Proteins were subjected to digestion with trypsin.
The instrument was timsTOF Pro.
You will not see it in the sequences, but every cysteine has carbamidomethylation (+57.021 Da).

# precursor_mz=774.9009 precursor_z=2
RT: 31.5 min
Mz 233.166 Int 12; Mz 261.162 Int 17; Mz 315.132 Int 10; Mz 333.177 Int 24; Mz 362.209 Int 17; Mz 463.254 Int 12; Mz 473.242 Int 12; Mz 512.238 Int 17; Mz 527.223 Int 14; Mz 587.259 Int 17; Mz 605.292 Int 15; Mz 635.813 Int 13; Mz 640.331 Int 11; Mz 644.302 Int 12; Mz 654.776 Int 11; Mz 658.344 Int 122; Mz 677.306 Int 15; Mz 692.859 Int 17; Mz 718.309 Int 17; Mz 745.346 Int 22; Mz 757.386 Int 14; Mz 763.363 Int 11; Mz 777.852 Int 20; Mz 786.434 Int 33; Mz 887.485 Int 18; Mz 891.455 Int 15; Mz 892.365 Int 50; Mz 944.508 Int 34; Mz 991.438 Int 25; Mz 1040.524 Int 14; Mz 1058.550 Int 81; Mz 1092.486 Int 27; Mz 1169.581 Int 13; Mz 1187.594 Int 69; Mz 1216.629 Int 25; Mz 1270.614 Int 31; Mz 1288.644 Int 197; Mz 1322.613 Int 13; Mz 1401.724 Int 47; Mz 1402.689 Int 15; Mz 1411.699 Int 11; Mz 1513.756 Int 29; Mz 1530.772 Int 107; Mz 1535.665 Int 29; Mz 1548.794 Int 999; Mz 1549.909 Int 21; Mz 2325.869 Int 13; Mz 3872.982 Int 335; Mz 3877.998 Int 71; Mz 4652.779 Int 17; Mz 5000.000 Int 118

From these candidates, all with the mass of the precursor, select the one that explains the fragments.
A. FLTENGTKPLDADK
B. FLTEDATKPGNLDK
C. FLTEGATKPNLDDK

Candidate A.

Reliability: 0.99
Labelled peaks: 1548.79 precursor, 1288.64 y_12, 658.34 y_6, 1058.55 y_10, 1187.59 y_11, 1401.72 y_13, 944.51 y_9, 786.43 y_7, 1216.63 b_11, 333.18 y_3, 745.35 b_7-H2O, 887.49 y_8, 362.21 b_3, 512.24 PLDAD internal, 261.16 b_2, 692.86 y_13-NH3^2+, 1402.69 b_13, 891.46 b_8, 605.29 b_5, 1169.58 y_11-H2O, 635.81 b_12-NH3^2+, 233.17 a_2, 473.24 b_4-H2O, 644.30 b_6-H2O, 763.36 b_7, 640.33 y_6-H2O